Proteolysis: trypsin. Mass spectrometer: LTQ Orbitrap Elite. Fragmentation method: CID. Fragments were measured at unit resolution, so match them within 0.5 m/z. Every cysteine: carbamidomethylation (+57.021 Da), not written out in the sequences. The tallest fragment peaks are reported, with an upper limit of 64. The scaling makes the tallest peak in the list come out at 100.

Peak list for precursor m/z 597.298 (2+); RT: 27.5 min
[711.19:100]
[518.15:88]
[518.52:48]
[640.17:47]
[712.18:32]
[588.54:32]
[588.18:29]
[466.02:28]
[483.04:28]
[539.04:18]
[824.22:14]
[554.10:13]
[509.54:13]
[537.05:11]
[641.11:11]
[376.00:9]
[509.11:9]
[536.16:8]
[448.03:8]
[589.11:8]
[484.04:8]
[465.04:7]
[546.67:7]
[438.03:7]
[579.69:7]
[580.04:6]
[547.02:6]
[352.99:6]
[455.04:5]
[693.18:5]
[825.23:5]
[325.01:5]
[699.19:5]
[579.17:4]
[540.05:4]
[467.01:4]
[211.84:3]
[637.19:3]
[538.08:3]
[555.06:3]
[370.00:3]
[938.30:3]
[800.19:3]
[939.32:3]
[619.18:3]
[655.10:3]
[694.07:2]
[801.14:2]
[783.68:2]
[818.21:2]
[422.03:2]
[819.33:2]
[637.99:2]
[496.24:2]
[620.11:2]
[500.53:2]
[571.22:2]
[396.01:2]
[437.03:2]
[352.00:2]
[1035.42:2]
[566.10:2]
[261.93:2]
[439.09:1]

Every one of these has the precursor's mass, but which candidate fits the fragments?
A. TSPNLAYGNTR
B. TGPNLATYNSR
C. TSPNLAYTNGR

B - TGPNLATYNSR. Matched b and y ion counts: 2 for A, 15 for B and 2 for C.

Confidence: 0.99
Fragment ions: 711.19 y6, 518.15 y9 2+, 640.17 y5, 712.18 y6 iso1, 588.54 precursor-H2O 2+, 466.02 b5-NH3, 483.04 b5, 539.04 y4, 824.22 y7, 554.10 b6, 537.05 b6-NH3, 641.11 y5 iso1, 376.00 y3, 509.11 y9-H2O 2+, 536.16 b6-H2O, 484.04 b5 iso1, 465.04 b5-H2O, 546.67 y10 2+, 352.99 b4-NH3, 455.04 a5, 693.18 y6-H2O, 825.23 y7 iso1, 540.05 y4 iso1, 467.01 b5-NH3 iso1, 637.19 b7-H2O, 538.08 b6-NH3 iso1, 555.06 b6 iso1, 370.00 b4, 938.30 y8, 800.19 b8-H2O, 655.10 b7, 818.21 b8, 637.99 b7-H2O iso1, 352.00 b4-H2O